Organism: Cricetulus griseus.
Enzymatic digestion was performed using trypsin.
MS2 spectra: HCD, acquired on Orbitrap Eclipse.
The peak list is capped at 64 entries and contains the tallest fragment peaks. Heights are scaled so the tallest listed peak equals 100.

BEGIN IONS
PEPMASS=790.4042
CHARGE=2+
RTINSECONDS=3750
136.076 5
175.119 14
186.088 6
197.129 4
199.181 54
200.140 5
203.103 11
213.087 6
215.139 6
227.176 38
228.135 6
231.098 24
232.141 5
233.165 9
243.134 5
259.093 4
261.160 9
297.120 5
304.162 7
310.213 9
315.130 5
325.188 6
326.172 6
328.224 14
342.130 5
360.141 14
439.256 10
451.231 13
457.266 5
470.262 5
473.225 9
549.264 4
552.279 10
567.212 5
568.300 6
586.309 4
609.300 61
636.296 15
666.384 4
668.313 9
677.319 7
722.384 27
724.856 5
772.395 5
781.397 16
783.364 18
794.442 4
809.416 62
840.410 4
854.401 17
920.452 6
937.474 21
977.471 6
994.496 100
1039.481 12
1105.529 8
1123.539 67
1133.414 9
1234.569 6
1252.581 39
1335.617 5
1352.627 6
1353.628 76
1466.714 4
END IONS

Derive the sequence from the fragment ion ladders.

The precursor has m/z 790.4042 and charge 2+, which gives a neutral mass of 1578.794 Da.

y series, read from the C-terminus, beginning at water plus a proton (19.018):
y1 175.119: +156.101 = R
y2 304.162: +129.043 = E
y3 451.231: +147.069 = F
y4 552.279: +101.048 = T
y5 609.300: +57.021 = G
y6 722.384: +113.084 = L/I
y7 809.416: +87.032 = S
y8 937.474: +128.058 = Q
y9 994.496: +57.022 = G
y10 1123.539: +129.043 = E
y11 1252.581: +129.042 = E
y12 1353.628: +101.047 = T
y13 1466.714: +113.086 = L/I
What remains between the final y ion and the whole peptide (MH+)? 113.09 = L/I

b ladder, starting at 1.007 for a proton, read from the N-terminus:
b2 227.176: +226.169 = a mass that would fit L/I + L/I
b3 328.224: +101.048 = T
b4 457.266: +129.042 = E
b5 586.309: +129.043 = E

The match is the peptide LLTEEGQSLGTFER. Its calculated mass is 1578.789 Da. The masses do not tell L from I, so that choice is not read from the ladders.

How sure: high, 99%
Identified fragments:
| m/z | ion |
|---|---|
| 175.119 | y1 |
| 186.088 | internal GQ |
| 197.129 | internal LT-H2O |
| 199.181 | a2 |
| 203.103 | internal TE-CO |
| 213.087 | internal TE-H2O |
| 215.139 | internal LT |
| 227.176 | b2 |
| 231.098 | internal TE |
| 259.093 | internal EE |
| 297.120 | internal EGQ-H2O |
| 304.162 | y2 |
| 310.213 | b3-H2O |
| 315.130 | internal EGQ |
| 328.224 | b3 |
| 342.130 | internal TEE-H2O |
| 360.141 | internal TEE |
| 439.256 | b4-H2O |
| 451.231 | y3 |
| 457.266 | b4 |
| 473.225 | internal LTEE |
| 552.279 | y4 |
| 568.300 | b5-H2O |
| 586.309 | b5 |
| 609.300 | y5 |
| 668.313 | y12-H2O++ |
| 677.319 | y12++ |
| 722.384 | y6 |
| 724.856 | y13-H2O++ |
| 781.397 | precursor-H2O++ |
| 809.416 | y7 |
| 840.410 | b8-H2O |
| 920.452 | y8-NH3 |
| 937.474 | y8 |
| 977.471 | y9-NH3 |
| 994.496 | y9 |
| 1105.529 | y10-H2O |
| 1123.539 | y10 |
| 1234.569 | y11-H2O |
| 1252.581 | y11 |
| 1335.617 | y12-H2O |
| 1353.628 | y12 |
| 1466.714 | y13 |